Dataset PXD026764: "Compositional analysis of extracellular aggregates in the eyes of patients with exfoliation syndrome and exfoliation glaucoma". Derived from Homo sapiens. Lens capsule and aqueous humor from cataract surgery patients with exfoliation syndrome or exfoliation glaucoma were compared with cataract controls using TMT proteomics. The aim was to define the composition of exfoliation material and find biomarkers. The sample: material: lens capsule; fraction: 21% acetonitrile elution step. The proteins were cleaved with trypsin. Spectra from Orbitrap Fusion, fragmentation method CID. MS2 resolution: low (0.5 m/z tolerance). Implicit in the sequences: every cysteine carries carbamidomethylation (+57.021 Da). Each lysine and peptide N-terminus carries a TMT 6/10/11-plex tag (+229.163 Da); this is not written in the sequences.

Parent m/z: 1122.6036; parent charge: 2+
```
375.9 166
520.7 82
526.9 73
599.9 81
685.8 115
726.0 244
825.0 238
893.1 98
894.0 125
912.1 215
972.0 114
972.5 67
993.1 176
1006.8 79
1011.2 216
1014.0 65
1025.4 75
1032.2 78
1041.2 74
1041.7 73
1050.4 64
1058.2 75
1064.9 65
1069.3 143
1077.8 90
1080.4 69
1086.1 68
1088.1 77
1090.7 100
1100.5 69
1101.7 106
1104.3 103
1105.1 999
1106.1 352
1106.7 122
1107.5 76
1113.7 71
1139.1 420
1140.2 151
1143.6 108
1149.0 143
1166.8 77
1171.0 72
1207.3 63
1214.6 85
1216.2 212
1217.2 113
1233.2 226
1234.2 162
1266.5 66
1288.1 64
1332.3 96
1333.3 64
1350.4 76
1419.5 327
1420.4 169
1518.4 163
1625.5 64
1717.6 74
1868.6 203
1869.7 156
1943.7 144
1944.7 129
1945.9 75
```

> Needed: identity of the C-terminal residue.
Residue: lysine (K).

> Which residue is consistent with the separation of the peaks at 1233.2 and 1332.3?
A residue mass of 99.1, that of valine (V), matches the observed gap of 99.1.

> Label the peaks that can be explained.
y(1) (375.9), b(3) (526.9), b(5) (726.0), b(6) (825.0), y(5) or b(7)-H2O (894.0), b(7) (912.1), y(15)^2 (972.0), b(8)-H2O (993.1), b(8) (1011.2), y(7)-NH3 (1088.1), y(7) (1105.1), y(7)+i (1106.1), b(9) (1139.1), b(9)+i (1140.2), y(8)-NH3 (1216.2), y(8)-NH3+i (1217.2), y(8) (1233.2), y(8)+i (1234.2), y(9) (1332.3), b(11) (1350.4), y(10) (1419.5), y(10)+i (1420.4), y(11) (1518.4), b(13) (1625.5), y(13) (1717.6), b(15) (1868.6), b(15)+i (1869.7), y(15) (1943.7), y(15)+i (1944.7)

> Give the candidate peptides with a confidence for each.
APEAQVSVQPNFQQDK
Assignment confidence: 99%

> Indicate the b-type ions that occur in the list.
b3, b5, b6, b7, b8, b9, b11, b13 and b15.